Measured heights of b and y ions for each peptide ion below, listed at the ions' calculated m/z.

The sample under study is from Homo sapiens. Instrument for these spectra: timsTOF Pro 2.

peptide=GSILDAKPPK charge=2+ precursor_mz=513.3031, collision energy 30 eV
244.166; 29 [y2+]
258.145; 60 [b3+]
341.218; 100 [y3+]
469.313; 52 [y4+]
486.256; 26 [b5+]
540.350; 27 [y5+]
655.377; 90 [y6+]
768.461; 66 [y7+]
782.441; 41 [b8+]

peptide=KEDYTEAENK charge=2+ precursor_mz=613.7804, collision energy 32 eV
390.198; 100 [y3+]
461.235; 50 [y4+]
590.278; 69 [y5+]
766.325; 60 [b6+]
966.405; 21 [b8+]
969.416; 52 [y8+]

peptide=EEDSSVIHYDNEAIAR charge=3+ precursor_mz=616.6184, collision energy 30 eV
246.156; 15 [y2+]
259.092; 28 [b2+]
359.240; 28 [y3+]
374.119; 13 [b3+]
430.277; 44 [y4+]
476.230; 32 [y8++]
544.760; 48 [y9++]
559.320; 36 [y5+]
601.302; 26 [y10++]
650.836; 56 [y11++]
673.363; 50 [y6+]
694.352; 100 [y12++]
737.868; 37 [y13++]
745.307; 23 [b13++]
760.336; 5 [b7+]
788.390; 21 [y7+]
795.381; 93 [y14++]
859.903; 7 [y15++]
951.453; 28 [y8+]
1088.512; 11 [y9+]
1201.596; 24 [y10+]

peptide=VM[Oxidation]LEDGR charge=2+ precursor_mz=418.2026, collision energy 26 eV
232.140; 86 [y2+]
247.111; 79 [b2+]
347.167; 50 [y3+]
360.195; 25 [b3+]
476.210; 46 [y4+]
589.294; 100 [y5+]
736.329; 52 [y6+]

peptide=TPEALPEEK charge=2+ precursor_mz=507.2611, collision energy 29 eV
199.108; 61 [b2+]
276.155; 44 [y2+]
328.150; 39 [b3+]
399.187; 6 [b4+]
405.198; 21 [y3+]
502.251; 100 [y4+]
512.271; 27 [b5+]
609.324; 46 [b6+]
615.335; 38 [y5+]
686.372; 58 [y6+]
738.367; 32 [b7+]
815.415; 58 [y7+]
912.467; 21 [y8+]

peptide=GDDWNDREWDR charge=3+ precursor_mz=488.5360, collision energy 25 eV
288.083; 16 [b3+]
290.146; 16 [y2+]
381.188; 45 [y5++]
438.702; 64 [y6++]
476.225; 6 [y3+]
495.723; 73 [y7++]
588.763; 65 [y8++]
605.268; 26 [y4+]
646.276; 100 [y9++]
703.790; 40 [y10++]
761.369; 16 [y5+]
876.396; 31 [y6+]
990.439; 21 [y7+]

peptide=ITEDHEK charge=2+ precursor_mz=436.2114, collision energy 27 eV
215.139; 32 [b2+]
276.155; 28 [y2+]
413.214; 45 [y3+]
528.241; 100 [y4+]
596.267; 16 [b5+]
657.284; 59 [y5+]
758.332; 57 [y6+]

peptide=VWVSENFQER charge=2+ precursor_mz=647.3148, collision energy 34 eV
286.155; 100 [b2+]
385.223; 38 [b3+]
432.220; 40 [y3+]
472.255; 26 [b4+]
579.289; 45 [y4+]
693.331; 69 [y5+]
822.374; 44 [y6+]
909.406; 91 [y7+]
990.468; 9 [b8+]
1008.474; 77 [y8+]

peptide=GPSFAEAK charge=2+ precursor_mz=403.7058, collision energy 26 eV
218.150; 80 [y2+]
347.193; 50 [y3+]
418.230; 88 [y4+]
460.219; 100 [b5+]
565.298; 80 [y5+]
652.330; 20 [y6+]
660.299; 42 [b7+]

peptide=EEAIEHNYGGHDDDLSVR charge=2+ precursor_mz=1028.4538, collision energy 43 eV
259.092; 30 [b2+]
330.130; 100 [b3+]
474.303; 74 [y4+]
589.330; 29 [y5+]
704.357; 14 [y6+]
709.315; 71 [b6+]
823.358; 16 [b7+]
986.421; 18 [b8+]
1233.549; 14 [y11+]